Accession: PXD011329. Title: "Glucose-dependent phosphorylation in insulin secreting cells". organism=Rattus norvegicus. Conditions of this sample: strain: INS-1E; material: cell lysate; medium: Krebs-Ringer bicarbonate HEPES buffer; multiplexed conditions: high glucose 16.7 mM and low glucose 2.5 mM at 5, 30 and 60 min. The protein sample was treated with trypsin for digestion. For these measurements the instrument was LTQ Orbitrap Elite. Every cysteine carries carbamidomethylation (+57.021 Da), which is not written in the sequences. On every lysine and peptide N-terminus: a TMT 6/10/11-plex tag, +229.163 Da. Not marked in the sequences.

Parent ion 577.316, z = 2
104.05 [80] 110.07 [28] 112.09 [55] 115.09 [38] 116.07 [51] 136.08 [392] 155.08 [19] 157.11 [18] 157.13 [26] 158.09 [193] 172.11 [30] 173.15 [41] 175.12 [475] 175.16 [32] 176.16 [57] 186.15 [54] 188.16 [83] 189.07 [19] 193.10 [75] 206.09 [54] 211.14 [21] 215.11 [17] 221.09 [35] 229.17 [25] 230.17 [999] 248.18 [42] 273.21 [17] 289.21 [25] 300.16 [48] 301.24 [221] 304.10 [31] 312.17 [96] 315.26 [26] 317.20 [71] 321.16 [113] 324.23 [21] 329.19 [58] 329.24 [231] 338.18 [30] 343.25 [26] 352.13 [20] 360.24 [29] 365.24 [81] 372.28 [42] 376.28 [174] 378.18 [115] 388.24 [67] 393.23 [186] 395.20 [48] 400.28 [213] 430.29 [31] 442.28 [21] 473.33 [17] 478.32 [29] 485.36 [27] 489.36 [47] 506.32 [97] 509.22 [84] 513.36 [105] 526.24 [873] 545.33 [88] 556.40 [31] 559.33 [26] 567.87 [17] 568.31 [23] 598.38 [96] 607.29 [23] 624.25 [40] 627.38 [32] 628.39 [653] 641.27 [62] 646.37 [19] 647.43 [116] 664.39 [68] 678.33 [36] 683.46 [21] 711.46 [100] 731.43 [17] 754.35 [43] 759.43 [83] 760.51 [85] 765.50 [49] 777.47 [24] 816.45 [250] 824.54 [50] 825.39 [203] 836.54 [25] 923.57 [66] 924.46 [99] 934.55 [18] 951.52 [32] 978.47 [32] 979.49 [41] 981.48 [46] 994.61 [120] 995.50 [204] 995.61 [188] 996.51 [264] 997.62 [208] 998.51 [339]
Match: VAIDMGYR (confident, 99%)
PTMs: only the fixed ones | Intensity explained: 58% | Cleavages seen: 7 of 7 | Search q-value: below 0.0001 | Order not fixed by the main ion series: none
Annotated peaks: immonium M (104.05); immonium R-NH3 (112.09); immonium Y (136.08); y1-H2O (157.11); y1-NH3 (158.09); y1 (175.12); int(MG) (189.07); int(GY-CO) (193.10); int(GY) (221.09); intact tag (230.17); int(AID) (300.16); a1 (301.24); int(DMG) (304.10); y2-NH3 (321.16); b1 (329.24); y2 (338.18); int(MGY) (352.13); a2 (372.28); y3-NH3 (378.18); y3 (395.20); b2 (400.28); a3 (485.36); y4-NH3 (509.22); b3 (513.36); y4 (526.24); precursor-H2O^2 (568.31); y5-NH3 (624.25); b4 (628.39); y5 (641.27); a5 (731.43); y6 (754.35); b5 (759.43); b6 (816.45); y7 (825.39)